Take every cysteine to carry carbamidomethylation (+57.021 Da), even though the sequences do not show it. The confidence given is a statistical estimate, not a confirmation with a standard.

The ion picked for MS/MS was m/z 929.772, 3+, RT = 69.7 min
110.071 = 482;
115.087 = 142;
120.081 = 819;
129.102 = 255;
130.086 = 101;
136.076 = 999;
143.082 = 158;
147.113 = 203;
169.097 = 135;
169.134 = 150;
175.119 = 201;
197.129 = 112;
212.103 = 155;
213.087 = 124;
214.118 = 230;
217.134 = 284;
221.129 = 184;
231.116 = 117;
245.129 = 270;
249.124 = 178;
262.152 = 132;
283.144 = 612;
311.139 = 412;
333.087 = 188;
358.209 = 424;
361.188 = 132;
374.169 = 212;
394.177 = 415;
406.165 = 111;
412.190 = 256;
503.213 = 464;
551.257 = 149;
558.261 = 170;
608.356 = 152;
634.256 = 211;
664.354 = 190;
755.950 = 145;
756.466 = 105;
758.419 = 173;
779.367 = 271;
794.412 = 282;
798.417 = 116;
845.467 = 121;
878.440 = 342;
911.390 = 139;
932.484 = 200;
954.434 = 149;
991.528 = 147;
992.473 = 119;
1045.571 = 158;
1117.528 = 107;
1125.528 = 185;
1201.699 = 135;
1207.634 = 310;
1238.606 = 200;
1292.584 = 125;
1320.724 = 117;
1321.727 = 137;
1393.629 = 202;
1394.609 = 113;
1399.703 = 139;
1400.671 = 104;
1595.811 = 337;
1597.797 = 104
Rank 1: YFTFPFEEMPVSTEETMIHLPNK 0.90
Chemical formula: C129H187N27O38S2 | Theoretical neutral mass: 2786.2972 Da | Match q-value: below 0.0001 | Measured neutral mass: 2786.294 Da
Explained peaks:
110.071 = 482 imm. H;
115.087 = 142 unknown;
120.081 = 819 imm. F;
129.102 = 255 y1-18;
130.086 = 101 y1-17;
136.076 = 999 imm. Y;
143.082 = 158 unknown;
147.113 = 203 y1;
169.097 = 135 unknown;
169.134 = 150 unknown;
175.119 = 201 unknown;
197.129 = 112 unknown;
212.103 = 155 unknown;
213.087 = 124 unknown;
214.118 = 230 unknown;
217.134 = 284 unknown;
221.129 = 184 unknown;
231.116 = 117 unknown;
245.129 = 270 unknown;
249.124 = 178 unknown;
262.152 = 132 unknown;
283.144 = 612 a2;
311.139 = 412 b2;
333.087 = 188 unknown;
358.209 = 424 y3;
361.188 = 132 unknown;
374.169 = 212 unknown;
394.177 = 415 b3-18;
406.165 = 111 int FEE;
412.190 = 256 b3;
503.213 = 464 int PFEE;
551.257 = 149 unknown;
558.261 = 170 unknown;
608.356 = 152 y5;
634.256 = 211 int PFEEM;
664.354 = 190 unknown;
755.950 = 145 unknown;
756.466 = 105 unknown;
758.419 = 173 unknown;
779.367 = 271 unknown;
794.412 = 282 unknown;
798.417 = 116 y14(2+);
845.467 = 121 unknown;
878.440 = 342 unknown;
911.390 = 139 unknown;
932.484 = 200 unknown;
954.434 = 149 unknown;
991.528 = 147 unknown;
992.473 = 119 unknown;
1045.571 = 158 unknown;
1117.528 = 107 unknown;
1125.528 = 185 unknown;
1201.699 = 135 unknown;
1207.634 = 310 unknown;
1238.606 = 200 unknown;
1292.584 = 125 unknown;
1320.724 = 117 unknown;
1321.727 = 137 unknown;
1393.629 = 202 unknown;
1394.609 = 113 unknown;
1399.703 = 139 y12;
1400.671 = 104 unknown;
1595.811 = 337 y14;
1597.797 = 104 unknown

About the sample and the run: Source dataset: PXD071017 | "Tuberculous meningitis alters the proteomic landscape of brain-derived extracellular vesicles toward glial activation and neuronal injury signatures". organism=Oryctolagus cuniculus. The sample: material: brain-derived extracellular vesicles. Cleavage enzyme: trypsin. Acquisition instrument: Orbitrap Exploris 240.